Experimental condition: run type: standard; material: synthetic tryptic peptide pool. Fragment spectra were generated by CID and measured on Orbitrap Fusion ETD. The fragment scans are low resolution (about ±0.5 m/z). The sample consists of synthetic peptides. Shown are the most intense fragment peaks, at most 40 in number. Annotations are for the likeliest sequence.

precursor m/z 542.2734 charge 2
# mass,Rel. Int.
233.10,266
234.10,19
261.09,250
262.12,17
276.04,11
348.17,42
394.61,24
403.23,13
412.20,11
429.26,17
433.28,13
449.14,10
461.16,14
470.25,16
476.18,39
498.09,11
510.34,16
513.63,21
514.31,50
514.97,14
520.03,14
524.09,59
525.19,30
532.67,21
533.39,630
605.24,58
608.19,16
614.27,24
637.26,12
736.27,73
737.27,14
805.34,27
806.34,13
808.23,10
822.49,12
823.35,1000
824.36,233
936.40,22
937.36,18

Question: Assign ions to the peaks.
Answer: 476.18 y_4; 605.24 y_5 +E; 736.27 y_6 +M; 823.35 y_7 +S; 936.40 y_8 +L; 261.09 b_2 +FL; 348.17 b_3 +S; 608.19 b_5 +ME; 805.34 y_7-H2O; 233.10 a_2; 533.39 p-H2O^2+; 737.27 y_6 13C; 824.36 y_7 13C

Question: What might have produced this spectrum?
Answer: {"FLSMESIEK": 0.99}